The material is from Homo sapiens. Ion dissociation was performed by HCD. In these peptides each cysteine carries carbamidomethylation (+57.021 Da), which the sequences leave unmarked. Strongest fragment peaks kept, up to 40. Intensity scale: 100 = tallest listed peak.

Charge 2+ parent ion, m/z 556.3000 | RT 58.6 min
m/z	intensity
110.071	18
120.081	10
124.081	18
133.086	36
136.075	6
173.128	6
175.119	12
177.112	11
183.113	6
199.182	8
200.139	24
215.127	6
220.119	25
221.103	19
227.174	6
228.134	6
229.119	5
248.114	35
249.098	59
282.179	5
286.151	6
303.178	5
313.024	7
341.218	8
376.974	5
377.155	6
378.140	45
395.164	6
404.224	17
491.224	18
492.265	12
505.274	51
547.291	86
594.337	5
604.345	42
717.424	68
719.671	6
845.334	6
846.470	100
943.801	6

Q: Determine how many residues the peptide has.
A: Residue count: 9.

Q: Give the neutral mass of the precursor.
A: 1110.585 Da, the result of (m/z minus 1.00728) times 2.

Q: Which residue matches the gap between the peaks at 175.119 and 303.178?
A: The difference is 128.059, which corresponds to glutamine (Q), residue mass 128.059.

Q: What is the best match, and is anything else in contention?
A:
* QHELVTTQR | 90%

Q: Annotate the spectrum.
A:
110.071,immonium H
175.119,y1
248.114,b2-H2O
249.098,b2-NH3
286.151,y2-NH3
303.178,y2
377.155,b3-H2O
378.140,b3-NH3
395.164,b3
404.224,y3
491.224,b4-NH3
492.265,y8²⁺
505.274,y4
547.291,p-H2O²⁺
604.345,y5
717.424,y6
846.470,y7

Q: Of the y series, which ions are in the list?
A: y1, y2, y3, y4, y5, y6, y7 and y8.

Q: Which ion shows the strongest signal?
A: m/z 846.470 is y7: the last 7 residues (ELVTTQR), charge 1+.

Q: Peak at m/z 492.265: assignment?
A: The signal at m/z 492.265 is annotated y8²⁺: the last 8 residues (HELVTTQR), charge 2+.

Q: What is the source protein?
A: HAUS augmin-like complex subunit 8 (HAUS8, Q9BT25), residues 266 to 274.